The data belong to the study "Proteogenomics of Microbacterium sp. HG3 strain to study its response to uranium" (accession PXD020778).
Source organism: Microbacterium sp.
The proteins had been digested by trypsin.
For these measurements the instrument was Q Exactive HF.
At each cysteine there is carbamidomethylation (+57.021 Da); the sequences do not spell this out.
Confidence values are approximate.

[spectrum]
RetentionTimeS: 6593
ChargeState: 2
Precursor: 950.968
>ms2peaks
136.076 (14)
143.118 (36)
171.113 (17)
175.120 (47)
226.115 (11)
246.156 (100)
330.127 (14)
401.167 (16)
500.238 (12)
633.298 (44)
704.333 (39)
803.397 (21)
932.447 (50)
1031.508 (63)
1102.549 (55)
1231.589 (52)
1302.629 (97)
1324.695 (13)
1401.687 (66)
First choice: GIDDVVAEAVEVAGSGADAR (almost certain)
Bonds covered: 13 of 19; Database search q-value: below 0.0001; Neutral mass: 1899.921 Da; Residues the ladder does not order: G1-I2, G14-D18
Fragment annotation: a2 = 143.118, b2 = 171.113, y1 = 175.120, y2 = 246.156, b4 = 401.167, b5 = 500.238, y7 = 633.298, y8 = 704.333, y9 = 803.397, y10 = 932.447, y11 = 1031.508, y12 = 1102.549, y13 = 1231.589, y14 = 1302.629, y15 = 1401.687